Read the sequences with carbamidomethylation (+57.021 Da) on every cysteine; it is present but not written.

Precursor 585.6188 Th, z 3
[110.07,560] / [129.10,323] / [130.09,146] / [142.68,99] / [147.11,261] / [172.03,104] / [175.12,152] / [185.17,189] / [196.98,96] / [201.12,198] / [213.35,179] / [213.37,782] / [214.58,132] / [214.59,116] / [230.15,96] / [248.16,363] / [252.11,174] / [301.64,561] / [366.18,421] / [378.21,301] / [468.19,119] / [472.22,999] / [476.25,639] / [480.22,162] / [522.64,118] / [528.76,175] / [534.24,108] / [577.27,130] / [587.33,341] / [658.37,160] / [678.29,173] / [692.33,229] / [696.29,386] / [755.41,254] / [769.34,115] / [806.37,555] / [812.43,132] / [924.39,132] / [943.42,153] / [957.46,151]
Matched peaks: 175.12 [y1+]; 587.33 [y6+]; 658.37 [y7+]; 755.41 [y8+]; 378.21 [y8++]; 812.43 [y9+]; 769.34 [b8+]; 943.42 [b10+]; 472.22 [b10++]
Top candidate: KGP(ox)NGEP(ox)GSSGPAGNAGIR 35%
Observed mass: 1753.835 Da

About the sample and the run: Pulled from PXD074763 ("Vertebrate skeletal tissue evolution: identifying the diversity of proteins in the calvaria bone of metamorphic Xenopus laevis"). Sampled organism(s): Xenopus laevis. Experimental condition: material: calvaria bone (frontoparietal); time: stage NF60 (metamorphic tadpole). Digestion was done with trypsin. The measurements used Q Exactive HF-X as the mass spectrometer and HCD for fragmentation.